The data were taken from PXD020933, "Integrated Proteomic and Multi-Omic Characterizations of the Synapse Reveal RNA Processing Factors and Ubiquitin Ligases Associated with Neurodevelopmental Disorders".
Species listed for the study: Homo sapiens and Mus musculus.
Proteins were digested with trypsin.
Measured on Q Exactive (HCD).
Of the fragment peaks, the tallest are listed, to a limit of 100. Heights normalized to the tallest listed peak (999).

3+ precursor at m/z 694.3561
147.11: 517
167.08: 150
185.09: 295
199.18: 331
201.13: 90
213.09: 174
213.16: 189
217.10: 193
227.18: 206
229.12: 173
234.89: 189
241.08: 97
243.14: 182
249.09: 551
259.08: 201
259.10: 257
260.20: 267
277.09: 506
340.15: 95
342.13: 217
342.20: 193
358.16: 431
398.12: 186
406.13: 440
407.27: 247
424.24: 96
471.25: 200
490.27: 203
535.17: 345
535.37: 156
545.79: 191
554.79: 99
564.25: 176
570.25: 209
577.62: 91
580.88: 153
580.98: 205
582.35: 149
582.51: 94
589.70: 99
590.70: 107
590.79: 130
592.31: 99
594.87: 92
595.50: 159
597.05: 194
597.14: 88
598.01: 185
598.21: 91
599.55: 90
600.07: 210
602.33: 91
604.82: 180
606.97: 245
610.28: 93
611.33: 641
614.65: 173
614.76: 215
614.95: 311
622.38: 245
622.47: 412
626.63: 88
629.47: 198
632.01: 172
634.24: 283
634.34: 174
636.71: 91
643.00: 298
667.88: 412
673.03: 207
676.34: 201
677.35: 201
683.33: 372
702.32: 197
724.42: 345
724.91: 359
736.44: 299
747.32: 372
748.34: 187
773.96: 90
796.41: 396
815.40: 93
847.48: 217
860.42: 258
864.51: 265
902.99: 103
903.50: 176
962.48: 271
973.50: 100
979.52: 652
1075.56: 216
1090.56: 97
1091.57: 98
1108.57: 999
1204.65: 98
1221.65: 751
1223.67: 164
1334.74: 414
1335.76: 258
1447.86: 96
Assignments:
- 147.11: y1 +K
- 260.20: y2 +I
- 407.27: y3 +F
- 535.37: y4 +K
- 622.38: y5 +S
- 736.44: y6 +N
- 864.51: y7 +Q
- 979.52: y8 +D
- 490.27: y8++
- 1108.57: y9 +E
- 554.79: y9++
- 1221.65: y10 +L
- 611.33: y10++
- 1334.74: y11 +L
- 667.88: y11++
- 724.42: y12++ +L
- 773.96: y13++ +V
- 902.99: y15++ +EE
- 277.09: b2 +M(+15.99)E
- 406.13: b3 +E
- 535.17: b4 +E
- 634.24: b5 +V
- 747.32: b6 +L
- 860.42: b7 +L
- 973.50: b8 +L
- 847.48: y7-NH3
- 424.24: y7-NH3++
- 962.48: y8-NH3
- 1090.56: y9-H2O
- 545.79: y9-H2O++
- 602.33: y10-H2O++
- 213.09: b2-CH4SO
- 259.08: b2-H2O
- 342.13: b3-CH4SO
- 683.33: b6-CH4SO
- 796.41: b7-CH4SO
- 249.09: a2
- 673.03: parent-CH4SO+++
- 199.18: internal-LL-CO
- 201.13: internal-EV-CO
- 213.16: internal-VL
- 227.18: internal-LL
- 229.12: internal-EV
- 241.08: internal-EE-H2O
- 243.14: internal-LE
- 259.10: internal-EE
- 340.15: internal-EEV-H2O
- 342.20: internal-EVL
- 358.16: internal-EEV
- 471.25: internal-EEVL
- 903.50: y15++ isotope
- 1091.57: y9-H2O isotope
Call: M(+15.99)EEEVLLLEDQNSKFIK [0.99]
Calculated mass: 2080.0398 Da; Precursor error: +3.2 ppm; Intensity explained: 64%; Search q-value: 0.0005; From protein: Myosin-10 (Myh10, Q61879); Organism: Mus musculus; Order taken from the database: M1-E2